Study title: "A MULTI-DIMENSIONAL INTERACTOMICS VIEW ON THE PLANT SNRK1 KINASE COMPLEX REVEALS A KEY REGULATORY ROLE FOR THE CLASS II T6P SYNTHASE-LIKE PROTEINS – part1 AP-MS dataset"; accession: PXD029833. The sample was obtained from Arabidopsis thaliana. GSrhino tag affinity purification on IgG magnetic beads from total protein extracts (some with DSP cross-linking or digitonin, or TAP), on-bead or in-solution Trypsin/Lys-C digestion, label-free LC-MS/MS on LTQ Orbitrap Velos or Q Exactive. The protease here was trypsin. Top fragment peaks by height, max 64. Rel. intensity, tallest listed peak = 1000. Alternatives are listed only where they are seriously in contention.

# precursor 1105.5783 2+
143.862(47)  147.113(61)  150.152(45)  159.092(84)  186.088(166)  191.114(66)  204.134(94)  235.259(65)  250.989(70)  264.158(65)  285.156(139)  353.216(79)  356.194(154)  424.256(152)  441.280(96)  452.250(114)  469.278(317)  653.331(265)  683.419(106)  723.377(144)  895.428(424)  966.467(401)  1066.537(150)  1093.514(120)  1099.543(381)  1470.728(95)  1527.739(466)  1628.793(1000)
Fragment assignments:
147.113  y1
186.088  b2
204.134  y2
285.156  b3
356.194  b4
441.280  a5
452.250  b5-NH3
469.278  b5
653.331  y6
1099.543  y10
1470.728  y15
1527.739  y16
1628.793  y17
Putative peptide: GQVALITGGGSGIGFEISSQFGK, 0.99
Mods: none
Molecular formula: C98H156N26O32
Monoisotopic mass: 2209.1379 Da
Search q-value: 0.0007
Precursor neutral mass: 2209.142 Da